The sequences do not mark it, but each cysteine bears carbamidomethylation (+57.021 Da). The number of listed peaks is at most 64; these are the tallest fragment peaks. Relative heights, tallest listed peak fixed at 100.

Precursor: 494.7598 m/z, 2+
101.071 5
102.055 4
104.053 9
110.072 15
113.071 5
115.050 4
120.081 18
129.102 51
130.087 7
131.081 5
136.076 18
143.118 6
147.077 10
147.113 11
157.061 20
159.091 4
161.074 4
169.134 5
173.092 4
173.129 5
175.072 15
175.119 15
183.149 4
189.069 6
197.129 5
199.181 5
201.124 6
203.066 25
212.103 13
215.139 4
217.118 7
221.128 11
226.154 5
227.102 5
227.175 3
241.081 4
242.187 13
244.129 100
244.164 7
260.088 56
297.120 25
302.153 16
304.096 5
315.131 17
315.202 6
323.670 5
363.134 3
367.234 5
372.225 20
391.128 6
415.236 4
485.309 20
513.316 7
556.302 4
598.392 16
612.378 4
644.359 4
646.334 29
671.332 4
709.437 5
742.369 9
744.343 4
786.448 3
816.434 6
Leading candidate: SDGMILKPQ (99%)
Formula: C42H73N11O14S | Explained intensity: 43% | Bond coverage: 7 of 8 | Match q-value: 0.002 | Measured neutral mass: 987.505 Da | Cleavage: one end was not made by the enzyme | Order not shown by the fragments: S1-D2
Peaks accounted for: 101.071 Q immonium, 104.053 M immonium, 147.077 y1, 175.072 a2, 203.066 b2, 227.102 y2-NH3, 244.129 y2, 260.088 b3, 302.153 int GMI, 304.096 int DGM, 363.134 a4, 372.225 y3, 391.128 b4, 415.236 int GMIL, 485.309 y4, 598.392 y5, 786.448 y7

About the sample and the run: The sample comes from Dreissena rostriformis bugensis. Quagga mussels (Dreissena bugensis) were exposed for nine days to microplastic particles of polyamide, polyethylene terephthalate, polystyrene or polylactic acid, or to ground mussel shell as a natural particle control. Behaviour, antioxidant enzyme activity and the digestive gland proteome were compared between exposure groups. Experimental condition: material: digestive gland. Digestion was done with trypsin. MS used: Q Exactive HF-X.